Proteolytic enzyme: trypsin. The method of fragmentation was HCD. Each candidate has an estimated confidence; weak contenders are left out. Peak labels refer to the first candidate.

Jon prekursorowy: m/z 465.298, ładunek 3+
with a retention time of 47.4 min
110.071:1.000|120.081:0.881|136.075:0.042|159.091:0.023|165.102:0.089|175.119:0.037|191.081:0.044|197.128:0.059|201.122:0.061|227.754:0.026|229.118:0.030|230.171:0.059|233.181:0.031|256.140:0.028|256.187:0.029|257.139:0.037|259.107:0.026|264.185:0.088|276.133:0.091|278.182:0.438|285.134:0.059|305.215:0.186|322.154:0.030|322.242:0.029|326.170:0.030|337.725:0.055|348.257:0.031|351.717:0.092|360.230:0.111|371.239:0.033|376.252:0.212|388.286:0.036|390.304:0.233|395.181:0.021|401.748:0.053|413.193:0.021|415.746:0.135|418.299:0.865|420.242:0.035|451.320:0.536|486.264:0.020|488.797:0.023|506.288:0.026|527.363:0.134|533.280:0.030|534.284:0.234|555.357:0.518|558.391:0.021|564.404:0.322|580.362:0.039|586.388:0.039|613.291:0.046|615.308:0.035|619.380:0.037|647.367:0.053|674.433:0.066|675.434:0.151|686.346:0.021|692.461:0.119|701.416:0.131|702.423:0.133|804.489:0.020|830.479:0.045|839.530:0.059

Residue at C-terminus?
Lysine (K)

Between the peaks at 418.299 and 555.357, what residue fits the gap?
The distance between the peaks is 137.058, which fits the residue mass of histidine (H), 137.059.

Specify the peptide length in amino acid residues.
7 residues in total.

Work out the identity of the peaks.
110.071: H immonium
120.081: F immonium
257.139: internal HF-CO
276.133: internal FAG
278.182: b2++
285.134: internal HF
305.215: cleaved tag
351.717: b3++
390.304: a1+
413.193: internal HFAG
415.746: b5++
418.299: b1+
451.320: y1+
488.797: y6++
527.363: a2+
555.357: b2+
564.404: y2+
674.433: a3+
675.434: y4-NH3+
692.461: y4+
702.423: b3+
830.479: b5+
839.530: y5+

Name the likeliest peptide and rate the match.
[TMTpro]-IHFAGLK[TMTpro] [fairly confident, 90%]

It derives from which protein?
UDP-glucose 4-epimerase (GALE, Q14376), residues 86 to 92.

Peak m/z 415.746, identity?
The ion observed at m/z 415.746 is b5++. It represents the first 5 residues (IHFAG), charge 2+.

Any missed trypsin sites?
No site was missed.

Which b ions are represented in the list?
b1, b2, b3 and b5.